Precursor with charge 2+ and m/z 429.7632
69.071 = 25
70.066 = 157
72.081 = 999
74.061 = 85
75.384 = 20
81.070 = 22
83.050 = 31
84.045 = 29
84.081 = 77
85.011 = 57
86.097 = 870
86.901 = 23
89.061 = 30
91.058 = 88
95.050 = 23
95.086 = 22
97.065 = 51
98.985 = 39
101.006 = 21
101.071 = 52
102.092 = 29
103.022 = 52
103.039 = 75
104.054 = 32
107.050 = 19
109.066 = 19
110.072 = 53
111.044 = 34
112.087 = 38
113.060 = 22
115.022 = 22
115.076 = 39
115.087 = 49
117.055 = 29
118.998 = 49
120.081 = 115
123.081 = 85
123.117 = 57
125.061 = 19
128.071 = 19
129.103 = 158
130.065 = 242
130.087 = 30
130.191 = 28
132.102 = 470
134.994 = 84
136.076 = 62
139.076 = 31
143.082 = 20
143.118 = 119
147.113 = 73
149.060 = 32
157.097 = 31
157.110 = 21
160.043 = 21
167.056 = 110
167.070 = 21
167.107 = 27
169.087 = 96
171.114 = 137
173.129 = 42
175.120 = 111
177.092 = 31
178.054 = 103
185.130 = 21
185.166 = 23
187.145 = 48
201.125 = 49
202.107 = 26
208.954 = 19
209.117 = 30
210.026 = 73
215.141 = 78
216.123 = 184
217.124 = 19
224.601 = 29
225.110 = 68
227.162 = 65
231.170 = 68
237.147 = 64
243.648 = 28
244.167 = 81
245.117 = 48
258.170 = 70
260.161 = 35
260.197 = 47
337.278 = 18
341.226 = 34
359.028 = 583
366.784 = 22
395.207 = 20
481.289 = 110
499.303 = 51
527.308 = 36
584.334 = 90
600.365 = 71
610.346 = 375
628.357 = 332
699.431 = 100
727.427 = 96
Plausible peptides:
  RIAWTVL	likely, 75%
Precursor neutral mass: 857.512 Da
Labelled peaks: 132.10 [y(1) +L], 231.17 [y(2) +V], 341.23 [b(3) +RIA], 527.31 [b(4) +W], 628.36 [b(5) +T], 727.43 [b(6) +V], 610.35 [b(5)-H2O], 600.37 [a(5)], 699.43 [a(6)], 72.08 [imm. V], 74.06 [imm. T], 86.10 [imm. L/I], 112.09 [imm. R-NH3]

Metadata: Species listed for the study: Chlamydomonas reinhardtii and Saccharomyces cerevisiae. Recorded for this sample: material: cell lysate; medium: full medium with 2% glucose; extract: GFP-Trap co-immunoprecipitation, on-bead tryptic digest. The protein sample was treated with trypsin for digestion. The mass spectrometer used for acquisition was Q Exactive HF. Processing: isotope clusters collapsed and converted to charge 1; other peaks left as measured.